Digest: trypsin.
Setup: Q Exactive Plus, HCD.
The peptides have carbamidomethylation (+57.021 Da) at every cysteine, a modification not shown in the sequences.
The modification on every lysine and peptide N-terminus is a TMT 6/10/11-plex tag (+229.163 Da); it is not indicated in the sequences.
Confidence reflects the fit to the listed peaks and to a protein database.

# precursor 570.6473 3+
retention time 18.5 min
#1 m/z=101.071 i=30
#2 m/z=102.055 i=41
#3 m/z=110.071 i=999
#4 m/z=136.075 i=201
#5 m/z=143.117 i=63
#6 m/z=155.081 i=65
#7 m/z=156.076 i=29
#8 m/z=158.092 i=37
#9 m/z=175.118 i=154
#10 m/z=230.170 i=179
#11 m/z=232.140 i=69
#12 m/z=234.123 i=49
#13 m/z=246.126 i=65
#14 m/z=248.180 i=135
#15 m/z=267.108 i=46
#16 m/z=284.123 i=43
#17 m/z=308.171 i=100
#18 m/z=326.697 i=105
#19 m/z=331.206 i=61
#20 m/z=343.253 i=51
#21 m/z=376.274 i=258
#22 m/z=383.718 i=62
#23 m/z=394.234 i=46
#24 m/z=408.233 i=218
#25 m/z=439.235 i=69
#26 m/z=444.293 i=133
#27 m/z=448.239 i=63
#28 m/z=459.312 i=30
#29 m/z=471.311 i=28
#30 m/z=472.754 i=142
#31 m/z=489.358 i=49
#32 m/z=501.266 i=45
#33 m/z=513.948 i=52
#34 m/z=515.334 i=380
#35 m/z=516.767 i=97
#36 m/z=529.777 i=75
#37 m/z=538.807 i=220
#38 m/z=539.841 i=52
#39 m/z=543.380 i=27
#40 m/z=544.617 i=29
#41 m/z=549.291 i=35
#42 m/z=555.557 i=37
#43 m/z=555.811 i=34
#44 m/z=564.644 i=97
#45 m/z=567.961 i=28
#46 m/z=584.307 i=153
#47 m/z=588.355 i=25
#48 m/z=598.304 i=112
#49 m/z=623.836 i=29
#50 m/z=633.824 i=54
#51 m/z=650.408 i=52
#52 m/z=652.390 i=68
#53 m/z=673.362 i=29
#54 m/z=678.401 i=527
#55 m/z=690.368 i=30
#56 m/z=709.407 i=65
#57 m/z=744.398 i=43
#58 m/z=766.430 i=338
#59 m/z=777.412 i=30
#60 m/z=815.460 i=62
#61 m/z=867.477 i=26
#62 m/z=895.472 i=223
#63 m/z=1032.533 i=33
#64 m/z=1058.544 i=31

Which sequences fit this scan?
ITAYHEGGHALVGR - 0.99

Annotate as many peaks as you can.
102.055 -> immonium E; 110.071 -> immonium H; 136.075 -> immonium Y; 158.092 -> y1-NH3; 175.118 -> y1; 230.170 -> whole tag; 232.140 -> y2; 267.108 -> internal-HE; 326.697 -> y6++; 331.206 -> y3; 343.253 -> b1; 383.718 -> y8++; 408.233 -> b5++; 439.235 -> y9-H2O++; 444.293 -> y4; 448.239 -> y9++; 472.754 -> b6++; 501.266 -> b7++; 515.334 -> b3; 516.767 -> y10++; 529.777 -> b8++; 564.644 -> parent-H2O+++; 598.304 -> b9++; 633.824 -> b10++; 650.408 -> a4; 652.390 -> y6; 678.401 -> b4; 690.368 -> b11++; 709.407 -> y7; 766.430 -> y8; 815.460 -> b5; 895.472 -> y9; 1032.533 -> y10; 1058.544 -> b8

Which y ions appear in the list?
y1, y2, y3, y4, y6, y7, y8, y9 and y10.

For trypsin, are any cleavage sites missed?
No missed sites.